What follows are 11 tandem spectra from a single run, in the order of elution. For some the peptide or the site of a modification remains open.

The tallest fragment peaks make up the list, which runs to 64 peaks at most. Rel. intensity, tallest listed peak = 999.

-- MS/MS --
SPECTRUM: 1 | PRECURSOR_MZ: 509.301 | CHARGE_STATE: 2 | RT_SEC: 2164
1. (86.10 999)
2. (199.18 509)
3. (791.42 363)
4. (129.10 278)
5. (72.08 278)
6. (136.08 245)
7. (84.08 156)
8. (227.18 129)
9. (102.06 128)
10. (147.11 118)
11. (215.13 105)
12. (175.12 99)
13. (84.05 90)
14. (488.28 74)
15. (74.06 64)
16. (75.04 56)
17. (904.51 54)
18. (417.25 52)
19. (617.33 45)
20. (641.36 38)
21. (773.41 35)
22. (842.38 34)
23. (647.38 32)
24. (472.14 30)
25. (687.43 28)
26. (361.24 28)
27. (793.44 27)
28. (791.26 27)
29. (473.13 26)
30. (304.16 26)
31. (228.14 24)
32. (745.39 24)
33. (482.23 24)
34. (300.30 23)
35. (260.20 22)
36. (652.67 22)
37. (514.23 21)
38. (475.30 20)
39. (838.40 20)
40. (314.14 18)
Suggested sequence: LLGSNATTLK
Posterior probability: 95%
Elemental formula: C44H80N12O15
Protein's organism: Plasmodium falciparum
Peak labels: immonium T at 74.06 | immonium K-NH3 at 84.08 | immonium L/I at 86.10 | y1-H2O at 129.10 | y1 at 147.11 | a2 at 199.18 | b2 at 227.18 | y2 at 260.20 | y3 at 361.24 | y6 at 647.38 | y8-H2O at 773.41 | y8 at 791.42 | y9 at 904.51

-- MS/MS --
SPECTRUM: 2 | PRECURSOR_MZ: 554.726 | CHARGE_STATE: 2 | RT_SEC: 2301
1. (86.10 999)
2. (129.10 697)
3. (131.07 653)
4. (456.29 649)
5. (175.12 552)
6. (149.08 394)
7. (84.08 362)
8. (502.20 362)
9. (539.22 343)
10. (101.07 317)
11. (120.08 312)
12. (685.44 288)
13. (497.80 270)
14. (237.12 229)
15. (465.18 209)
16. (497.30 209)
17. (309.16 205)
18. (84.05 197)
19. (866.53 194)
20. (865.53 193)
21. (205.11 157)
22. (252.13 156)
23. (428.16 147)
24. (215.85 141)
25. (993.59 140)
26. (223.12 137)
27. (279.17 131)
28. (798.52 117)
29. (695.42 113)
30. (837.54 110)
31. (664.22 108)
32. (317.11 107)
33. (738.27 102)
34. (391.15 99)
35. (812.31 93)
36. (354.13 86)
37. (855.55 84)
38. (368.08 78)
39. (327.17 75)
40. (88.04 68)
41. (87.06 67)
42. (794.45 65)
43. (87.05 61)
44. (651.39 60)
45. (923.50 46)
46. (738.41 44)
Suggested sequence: no reliable match

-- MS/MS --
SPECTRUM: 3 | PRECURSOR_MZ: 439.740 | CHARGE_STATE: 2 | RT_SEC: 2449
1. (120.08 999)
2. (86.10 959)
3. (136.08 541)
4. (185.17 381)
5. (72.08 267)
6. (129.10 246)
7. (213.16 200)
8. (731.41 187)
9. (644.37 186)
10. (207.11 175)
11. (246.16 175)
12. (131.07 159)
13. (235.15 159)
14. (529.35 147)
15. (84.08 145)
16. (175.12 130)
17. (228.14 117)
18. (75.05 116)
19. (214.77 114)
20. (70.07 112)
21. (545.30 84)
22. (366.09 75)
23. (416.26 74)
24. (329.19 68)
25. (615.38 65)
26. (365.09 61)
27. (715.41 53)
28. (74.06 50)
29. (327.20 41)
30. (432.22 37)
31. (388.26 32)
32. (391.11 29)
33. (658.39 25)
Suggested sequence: FSDILQR
Posterior probability: 90%
Elemental formula: C39H63N11O12
Peak labels: immonium L/I at 86.10 | immonium F at 120.08 | y1 at 175.12 | a2 at 207.11 | y3 at 416.26 | y4 at 529.35 | y5 at 644.37 | y6 at 731.41

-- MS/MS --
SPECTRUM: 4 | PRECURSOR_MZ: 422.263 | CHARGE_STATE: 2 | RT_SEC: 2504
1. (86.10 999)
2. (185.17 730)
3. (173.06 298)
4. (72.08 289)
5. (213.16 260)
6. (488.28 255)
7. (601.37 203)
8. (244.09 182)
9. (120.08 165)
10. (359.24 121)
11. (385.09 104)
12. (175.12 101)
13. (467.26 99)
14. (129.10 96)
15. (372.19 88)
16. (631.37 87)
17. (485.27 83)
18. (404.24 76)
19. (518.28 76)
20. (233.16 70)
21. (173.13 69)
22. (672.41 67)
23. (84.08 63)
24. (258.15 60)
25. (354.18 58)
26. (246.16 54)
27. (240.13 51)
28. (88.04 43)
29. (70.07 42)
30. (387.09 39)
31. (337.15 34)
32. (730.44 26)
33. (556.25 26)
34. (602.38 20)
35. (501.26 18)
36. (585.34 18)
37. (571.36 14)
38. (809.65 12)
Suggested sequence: no confident match

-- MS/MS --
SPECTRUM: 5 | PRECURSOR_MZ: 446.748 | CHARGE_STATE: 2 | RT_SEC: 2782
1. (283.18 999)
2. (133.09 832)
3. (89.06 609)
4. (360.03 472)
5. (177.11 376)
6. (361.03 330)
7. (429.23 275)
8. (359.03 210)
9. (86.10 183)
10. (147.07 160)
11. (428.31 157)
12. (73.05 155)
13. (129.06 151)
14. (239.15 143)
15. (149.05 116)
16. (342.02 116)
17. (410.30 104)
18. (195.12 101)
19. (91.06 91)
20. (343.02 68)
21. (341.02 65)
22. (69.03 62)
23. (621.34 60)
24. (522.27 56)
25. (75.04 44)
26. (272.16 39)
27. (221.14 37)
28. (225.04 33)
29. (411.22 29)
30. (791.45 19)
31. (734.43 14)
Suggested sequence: IASVNFNK
Posterior probability: 30%
Other contenders: something unlisted (prob. 70%)
Peak labels: immonium L/I at 86.10 | b3 at 272.16 | y4 at 522.27 | y5 at 621.34

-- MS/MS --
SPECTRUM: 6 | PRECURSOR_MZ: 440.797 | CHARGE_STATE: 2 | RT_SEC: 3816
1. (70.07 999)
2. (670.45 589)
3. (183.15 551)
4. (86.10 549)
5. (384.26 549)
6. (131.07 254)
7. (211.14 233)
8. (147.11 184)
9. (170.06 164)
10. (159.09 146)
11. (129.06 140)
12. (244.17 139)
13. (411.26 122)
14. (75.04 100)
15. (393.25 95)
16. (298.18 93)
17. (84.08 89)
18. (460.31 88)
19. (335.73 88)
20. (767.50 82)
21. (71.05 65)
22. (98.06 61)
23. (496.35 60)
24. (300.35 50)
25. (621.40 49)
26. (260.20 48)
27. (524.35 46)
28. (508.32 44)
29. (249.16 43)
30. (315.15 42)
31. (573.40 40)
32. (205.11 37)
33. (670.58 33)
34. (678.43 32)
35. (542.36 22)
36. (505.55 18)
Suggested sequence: none found

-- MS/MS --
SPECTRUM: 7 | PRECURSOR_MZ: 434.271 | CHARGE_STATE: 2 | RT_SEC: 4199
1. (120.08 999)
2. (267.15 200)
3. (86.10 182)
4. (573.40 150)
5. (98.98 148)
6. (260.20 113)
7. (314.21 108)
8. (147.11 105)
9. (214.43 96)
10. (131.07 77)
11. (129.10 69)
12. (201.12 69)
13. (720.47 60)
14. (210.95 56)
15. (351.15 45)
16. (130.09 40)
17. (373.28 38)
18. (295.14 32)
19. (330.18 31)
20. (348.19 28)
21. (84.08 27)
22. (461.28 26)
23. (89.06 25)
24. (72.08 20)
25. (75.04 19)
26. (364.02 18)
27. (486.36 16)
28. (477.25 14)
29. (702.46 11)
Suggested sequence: FFSLIIK
Posterior probability: 95%
Elemental formula: C45H70N8O9
Peak labels: immonium K-NH3 at 84.08 | immonium L/I at 86.10 | immonium F at 120.08 | y1-H2O at 129.10 | y1-NH3 at 130.09 | y1 at 147.11 | int SL at 201.12 | y2 at 260.20 | a2 at 267.15 | b2 at 295.14 | int SLI at 314.21 | int FSL-H2O at 330.18 | int FSL at 348.19 | y3 at 373.28 | int FSLI at 461.28 | b4-H2O at 477.25 | y5 at 573.40 | y6-H2O at 702.46 | y6 at 720.47

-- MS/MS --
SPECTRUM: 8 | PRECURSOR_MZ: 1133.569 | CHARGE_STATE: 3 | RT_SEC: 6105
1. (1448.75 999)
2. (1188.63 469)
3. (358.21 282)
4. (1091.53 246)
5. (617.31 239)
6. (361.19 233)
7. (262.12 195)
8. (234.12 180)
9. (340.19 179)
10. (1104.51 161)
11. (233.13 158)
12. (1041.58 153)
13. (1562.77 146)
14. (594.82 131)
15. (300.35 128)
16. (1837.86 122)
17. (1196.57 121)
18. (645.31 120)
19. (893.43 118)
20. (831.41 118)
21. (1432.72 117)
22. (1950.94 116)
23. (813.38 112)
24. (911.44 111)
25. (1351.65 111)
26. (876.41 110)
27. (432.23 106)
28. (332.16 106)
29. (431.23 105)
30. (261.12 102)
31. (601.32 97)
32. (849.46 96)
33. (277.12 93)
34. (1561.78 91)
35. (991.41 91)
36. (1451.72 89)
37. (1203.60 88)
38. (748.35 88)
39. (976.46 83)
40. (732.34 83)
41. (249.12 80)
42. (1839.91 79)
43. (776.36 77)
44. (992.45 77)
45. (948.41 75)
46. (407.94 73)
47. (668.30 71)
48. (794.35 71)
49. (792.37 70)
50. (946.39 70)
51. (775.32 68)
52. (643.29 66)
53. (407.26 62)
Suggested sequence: NFVQQMQDISKIEFEIPYPELTFSGVPNK
Posterior probability: 99%
Elemental formula: C156H236N36O47S
Protein's organism: Plasmodium falciparum
Peak labels: int PY-CO at 233.13 | a2 at 234.12 | int TF at 249.12 | int PY at 261.12 | b2 at 262.12 | int EF at 277.12 | int EIP at 340.19 | y3 at 358.21 | b3 at 361.19 | y11^2 at 594.82 | y6 at 601.32 | b5 at 617.31 | b6 at 748.35 | y8 at 849.46 | b7 at 876.41 | b9 at 1104.51 | y11 at 1188.63 | b12 at 1432.72 | y13 at 1448.75 | b13 at 1561.78 | b15 at 1837.86 | b16 at 1950.94

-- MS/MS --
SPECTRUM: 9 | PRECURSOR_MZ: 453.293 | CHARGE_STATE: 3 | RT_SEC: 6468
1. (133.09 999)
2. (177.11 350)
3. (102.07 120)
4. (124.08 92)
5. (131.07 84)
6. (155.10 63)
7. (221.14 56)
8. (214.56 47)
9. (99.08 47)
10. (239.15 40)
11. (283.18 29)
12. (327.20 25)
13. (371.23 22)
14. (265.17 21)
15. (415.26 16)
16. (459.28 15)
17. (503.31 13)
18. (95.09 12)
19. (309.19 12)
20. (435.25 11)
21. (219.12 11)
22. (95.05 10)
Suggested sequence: no confident match

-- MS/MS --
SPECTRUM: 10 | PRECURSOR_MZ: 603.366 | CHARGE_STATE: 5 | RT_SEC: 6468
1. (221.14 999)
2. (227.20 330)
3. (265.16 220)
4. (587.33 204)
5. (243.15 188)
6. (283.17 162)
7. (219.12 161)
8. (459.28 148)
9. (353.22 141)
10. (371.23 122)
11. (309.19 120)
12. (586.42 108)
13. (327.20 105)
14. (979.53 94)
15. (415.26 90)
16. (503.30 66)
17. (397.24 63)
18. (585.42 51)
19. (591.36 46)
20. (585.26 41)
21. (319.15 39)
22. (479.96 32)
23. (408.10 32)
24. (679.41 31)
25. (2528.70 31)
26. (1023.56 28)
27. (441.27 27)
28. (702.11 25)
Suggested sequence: none found

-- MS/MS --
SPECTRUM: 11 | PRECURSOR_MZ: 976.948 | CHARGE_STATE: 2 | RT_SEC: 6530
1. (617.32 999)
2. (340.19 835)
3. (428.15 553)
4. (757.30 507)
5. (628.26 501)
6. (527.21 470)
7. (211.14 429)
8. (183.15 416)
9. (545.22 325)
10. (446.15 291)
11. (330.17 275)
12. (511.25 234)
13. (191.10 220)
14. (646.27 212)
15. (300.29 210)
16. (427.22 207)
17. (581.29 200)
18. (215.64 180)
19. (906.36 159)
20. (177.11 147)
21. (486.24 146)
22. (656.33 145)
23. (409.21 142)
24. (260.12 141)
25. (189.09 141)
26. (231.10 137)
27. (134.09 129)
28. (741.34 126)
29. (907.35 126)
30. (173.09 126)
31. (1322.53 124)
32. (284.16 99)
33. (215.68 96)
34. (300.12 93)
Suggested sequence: no confident match

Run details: The sample was sourced from Plasmodium falciparum 3D7. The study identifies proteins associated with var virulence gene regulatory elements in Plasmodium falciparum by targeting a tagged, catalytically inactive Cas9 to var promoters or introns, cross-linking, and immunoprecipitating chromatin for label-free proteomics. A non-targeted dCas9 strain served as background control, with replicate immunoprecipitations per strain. Conditions of this sample: strain: 3D7. The peptides result from digestion with trypsin. Spectra from Q Exactive HF-X, fragmentation method HCD.